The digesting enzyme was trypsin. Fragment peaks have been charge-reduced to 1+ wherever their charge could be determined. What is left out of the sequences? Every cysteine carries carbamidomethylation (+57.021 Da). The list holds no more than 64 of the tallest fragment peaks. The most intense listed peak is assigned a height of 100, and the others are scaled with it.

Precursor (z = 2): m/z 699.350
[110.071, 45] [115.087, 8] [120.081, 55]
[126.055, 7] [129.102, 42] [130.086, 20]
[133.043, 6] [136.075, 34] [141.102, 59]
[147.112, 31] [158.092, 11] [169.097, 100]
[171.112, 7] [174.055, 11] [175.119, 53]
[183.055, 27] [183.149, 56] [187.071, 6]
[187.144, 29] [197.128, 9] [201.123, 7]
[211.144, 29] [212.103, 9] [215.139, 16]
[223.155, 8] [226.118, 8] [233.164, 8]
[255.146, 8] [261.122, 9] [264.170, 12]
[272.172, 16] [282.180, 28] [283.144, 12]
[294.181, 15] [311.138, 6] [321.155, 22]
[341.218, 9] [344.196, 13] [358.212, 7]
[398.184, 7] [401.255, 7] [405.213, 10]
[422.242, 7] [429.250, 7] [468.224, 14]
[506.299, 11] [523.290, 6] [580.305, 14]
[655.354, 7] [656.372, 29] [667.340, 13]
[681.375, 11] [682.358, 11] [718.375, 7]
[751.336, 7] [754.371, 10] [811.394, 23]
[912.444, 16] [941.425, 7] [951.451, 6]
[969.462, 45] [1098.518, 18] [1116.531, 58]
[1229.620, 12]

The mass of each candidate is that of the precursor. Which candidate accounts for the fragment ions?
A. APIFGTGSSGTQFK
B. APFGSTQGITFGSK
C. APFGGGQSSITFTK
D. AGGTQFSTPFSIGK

A (APIFGTGSSGTQFK).

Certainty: high
Peak identities:
mz,ion
120.081,immonium F
129.102,y1-H2O
130.086,y1-NH3
141.102,a2
147.112,y1
169.097,b2
183.149,int(PI-CO)
211.144,int(PI)
264.170,b3-H2O
282.180,b3
294.181,y2
358.212,int(PIF)
401.255,a4
405.213,y3-NH3
422.242,y3
429.250,b4
523.290,y4
580.305,y5
667.340,y6
754.371,y7
811.394,y8
912.444,y9
951.451,y10-H2O
969.462,y10
1098.518,y11-H2O
1116.531,y11
1229.620,y12